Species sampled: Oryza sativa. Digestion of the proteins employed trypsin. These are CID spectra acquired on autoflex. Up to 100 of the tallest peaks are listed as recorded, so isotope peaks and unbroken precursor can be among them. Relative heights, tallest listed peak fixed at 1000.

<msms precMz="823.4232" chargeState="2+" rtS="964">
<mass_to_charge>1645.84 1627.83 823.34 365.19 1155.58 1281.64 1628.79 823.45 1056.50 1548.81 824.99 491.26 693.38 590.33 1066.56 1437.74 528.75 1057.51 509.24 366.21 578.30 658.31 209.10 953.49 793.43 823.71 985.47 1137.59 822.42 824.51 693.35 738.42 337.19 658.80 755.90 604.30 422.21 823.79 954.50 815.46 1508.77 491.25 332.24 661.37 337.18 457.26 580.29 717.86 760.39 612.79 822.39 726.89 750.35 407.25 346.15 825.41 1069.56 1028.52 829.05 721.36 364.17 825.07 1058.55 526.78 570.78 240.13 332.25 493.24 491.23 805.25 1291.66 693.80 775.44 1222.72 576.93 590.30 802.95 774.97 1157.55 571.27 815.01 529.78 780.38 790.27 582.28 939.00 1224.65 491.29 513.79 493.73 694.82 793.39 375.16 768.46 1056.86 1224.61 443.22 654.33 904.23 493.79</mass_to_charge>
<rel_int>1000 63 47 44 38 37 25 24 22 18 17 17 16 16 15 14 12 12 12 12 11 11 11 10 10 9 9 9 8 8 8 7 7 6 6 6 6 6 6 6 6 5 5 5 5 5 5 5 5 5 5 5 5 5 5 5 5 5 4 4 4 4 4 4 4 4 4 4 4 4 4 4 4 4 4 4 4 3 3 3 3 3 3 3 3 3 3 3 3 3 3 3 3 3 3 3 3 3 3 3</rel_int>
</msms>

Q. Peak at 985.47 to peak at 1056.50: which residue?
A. The separation is 71.03, consistent with alanine (A) at residue mass 71.04.

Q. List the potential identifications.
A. HAGVGSAIEYAVC[+57.0215]ALK, 99%

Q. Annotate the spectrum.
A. [(209.10, "b2"), (365.19, "b4"), (422.21, "b5"), (491.23, "b6-H2O"), (491.26, "y4"), (493.24, "b10(2+)"), (509.24, "b6"), (528.75, "b11(2+)"), (578.30, "b12(2+)"), (580.29, "b7"), (590.33, "y5"), (604.30, "y11-NH3(2+)"), (658.31, "b13(2+)"), (661.37, "y6"), (693.38, "b8"), (953.49, "y8"), (954.50, "y8 isotope"), (985.47, "b10"), (1056.50, "b11"), (1057.51, "b11 isotope"), (1066.56, "y9"), (1137.59, "y10"), (1155.58, "b12"), (1224.61, "y11"), (1281.64, "y12"), (1437.74, "y14"), (1508.77, "y15"), (1645.84, "p")]

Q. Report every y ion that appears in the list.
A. y4, y5, y6, y8, y9, y10, y11, y12, y14 and y15.

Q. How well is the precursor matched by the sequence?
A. theoretical_mz=823.4220; error=+1.5 ppm.

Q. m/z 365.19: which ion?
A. The ion observed at m/z 365.19 is b4. It represents the first 4 residues (HAGV), charge 1+.

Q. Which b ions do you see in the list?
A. b2, b4, b5, b6, b7, b8, b10, b11, b12 and b13.